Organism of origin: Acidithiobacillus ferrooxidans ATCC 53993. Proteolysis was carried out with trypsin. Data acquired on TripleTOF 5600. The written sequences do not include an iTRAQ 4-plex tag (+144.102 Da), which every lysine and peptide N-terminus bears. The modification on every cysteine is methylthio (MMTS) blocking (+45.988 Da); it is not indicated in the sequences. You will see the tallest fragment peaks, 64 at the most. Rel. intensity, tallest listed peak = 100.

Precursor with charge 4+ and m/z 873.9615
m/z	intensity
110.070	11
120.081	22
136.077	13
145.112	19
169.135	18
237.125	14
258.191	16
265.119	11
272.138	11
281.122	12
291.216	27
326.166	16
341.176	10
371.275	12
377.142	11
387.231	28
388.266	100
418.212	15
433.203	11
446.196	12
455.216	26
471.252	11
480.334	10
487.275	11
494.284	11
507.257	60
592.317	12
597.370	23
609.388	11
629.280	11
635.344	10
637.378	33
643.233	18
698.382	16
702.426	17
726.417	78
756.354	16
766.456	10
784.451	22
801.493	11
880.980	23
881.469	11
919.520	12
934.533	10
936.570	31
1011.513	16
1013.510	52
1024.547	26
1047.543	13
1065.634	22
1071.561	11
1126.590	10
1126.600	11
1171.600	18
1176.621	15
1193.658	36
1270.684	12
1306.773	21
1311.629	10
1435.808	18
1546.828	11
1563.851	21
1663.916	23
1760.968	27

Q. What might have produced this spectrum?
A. IIHEFGGDIGETYGVPVEEIQEGIKYGVR (0.99)

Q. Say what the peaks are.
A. immonium H 110.070; immonium F 120.081; immonium Y 136.077; b1 258.191; b2 371.275; internal FGGD 377.142; internal PVEE 455.216; a3 480.334; b8++ 507.257; b10++ 592.317; a4 609.388; b4 637.378; y5 766.456; b5 784.451; y14++ 880.980; y7 936.570; b8 1013.510; y8 1065.634; b9 1126.600; y9 1193.658; y10 1306.773; y11 1435.808; y12-H2O 1546.828; y13 1663.916; y14 1760.968

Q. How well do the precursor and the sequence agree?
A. The calculated value is m/z 873.9618, and the resulting error is -0.3 ppm.

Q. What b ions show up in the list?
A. b1, b2, b4, b5, b8, b9 and b10.

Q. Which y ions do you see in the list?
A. y5, y7, y8, y9, y10, y11, y13 and y14.

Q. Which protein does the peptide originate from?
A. Fructose-1,6-bisphosphate aldolase (DN052_12450, A0A2W1K0W2), residues 244 to 272; it is shared, with other genes numbering 1.